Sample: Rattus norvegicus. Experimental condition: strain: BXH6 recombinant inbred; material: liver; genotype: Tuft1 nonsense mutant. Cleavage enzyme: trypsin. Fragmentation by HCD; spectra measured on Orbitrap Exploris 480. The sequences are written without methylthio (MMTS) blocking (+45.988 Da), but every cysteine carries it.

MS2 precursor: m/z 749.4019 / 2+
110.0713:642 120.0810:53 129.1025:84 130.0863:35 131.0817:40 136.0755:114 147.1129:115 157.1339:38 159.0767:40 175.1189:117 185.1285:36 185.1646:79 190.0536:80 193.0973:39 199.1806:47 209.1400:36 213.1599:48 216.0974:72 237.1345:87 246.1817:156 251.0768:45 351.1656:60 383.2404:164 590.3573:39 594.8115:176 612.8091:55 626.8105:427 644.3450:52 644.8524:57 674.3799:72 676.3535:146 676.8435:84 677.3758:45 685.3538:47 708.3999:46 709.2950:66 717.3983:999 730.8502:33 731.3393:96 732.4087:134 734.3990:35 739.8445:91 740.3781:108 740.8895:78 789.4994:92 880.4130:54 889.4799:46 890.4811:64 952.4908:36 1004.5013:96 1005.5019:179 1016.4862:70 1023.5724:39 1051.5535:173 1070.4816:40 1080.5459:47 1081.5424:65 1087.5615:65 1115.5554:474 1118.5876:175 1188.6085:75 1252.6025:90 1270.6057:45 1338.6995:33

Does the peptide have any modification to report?
Yes, this peptide has acetylation on the N-terminus and oxidation on M1.

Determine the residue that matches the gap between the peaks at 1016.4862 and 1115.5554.
The observed gap, 99.0692, agrees with the residue mass of valine (V), 99.0684.

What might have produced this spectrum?
(ac)-M(ox)EFSRPPLVHVK
Est. probability: 99%

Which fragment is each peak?
110.0713	Imm-H
120.0810	Imm-F
129.1025	y1-H2O
130.0863	y1-NH3
147.1129	y1
185.1646	internal LV-CO
190.0536	b1
209.1400	internal VH-CO
213.1599	internal LV
237.1345	internal VH
246.1817	y2
383.2404	y3
590.3573	y10^2+
626.8105	b10^2+
709.2950	b5
717.3983	p-CH4SO^2+
740.8895	p-NH3^2+
789.4994	y7
952.4908	b8-CH4SO
1016.4862	b8
1051.5535	b9-CH4SO
1087.5615	a9
1115.5554	b9

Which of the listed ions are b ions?
b1, b5, b8, b9 and b10.

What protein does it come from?
Sulfotransferase 1A1 (Sult1a1, P17988), residues 1 to 12.

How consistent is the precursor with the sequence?
By calculation the m/z is 749.3978, which means an error of +5.5 ppm.